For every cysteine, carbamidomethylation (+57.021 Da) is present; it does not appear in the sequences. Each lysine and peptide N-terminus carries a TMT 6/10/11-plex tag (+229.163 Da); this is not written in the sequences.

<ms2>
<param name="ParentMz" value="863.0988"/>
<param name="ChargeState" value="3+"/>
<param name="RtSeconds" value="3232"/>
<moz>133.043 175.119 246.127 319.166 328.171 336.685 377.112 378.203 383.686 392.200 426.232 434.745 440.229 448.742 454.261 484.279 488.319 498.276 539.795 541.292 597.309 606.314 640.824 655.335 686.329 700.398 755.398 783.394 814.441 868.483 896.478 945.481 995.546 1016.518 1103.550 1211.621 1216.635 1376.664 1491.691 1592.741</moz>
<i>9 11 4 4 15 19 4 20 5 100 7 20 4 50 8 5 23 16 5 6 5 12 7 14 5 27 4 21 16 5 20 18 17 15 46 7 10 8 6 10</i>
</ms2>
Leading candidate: SHSNQLVTDCISAMNPDTVLR (0.99)
PTMs: only the fixed ones
Molecular formula: C104[13C]4H180N31[15N]O37S2
Share of listed intensity explained: 87%
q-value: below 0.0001
Protein match: 3'(2'),5'-bisphosphate nucleotidase 1 (Bpnt1, Q9Z0S1)
Neutral mass: 2586.275 Da
Order not fixed by the main ion series: S1-H2, P16-D17, T18-L20
Marked peaks:
  133.043 imm C(cam)
  175.119 y1
  319.166 b4-H2O++
  328.171 b4++
  377.112 int(TDC)
  383.686 b5-NH3++
  392.200 b5++
  440.229 b6-NH3++
  448.742 b6++
  454.261 b2
  488.319 y4
  498.276 b7++
  539.795 b8-H2O++
  541.292 b3
  597.309 b9-H2O++
  606.314 b9++
  655.335 b4
  686.329 b10++
  700.398 y6
  755.398 a5
  783.394 b5
  814.441 y7
  868.483 a6
  896.478 b6
  945.481 y8
  995.546 b7
  1016.518 y9
  1103.550 y10
  1211.621 b9
  1216.635 y11
  1376.664 y12
  1491.691 y13
  1592.741 y14

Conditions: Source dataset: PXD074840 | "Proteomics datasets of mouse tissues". Organism of origin: Mus musculus. The sample: strain: C57BL/6N; sex: male and female mixed in TMT set. Proteins were proteolysed with trypsin. The spectra come from Orbitrap Exploris 240, and fragmentation was by HCD.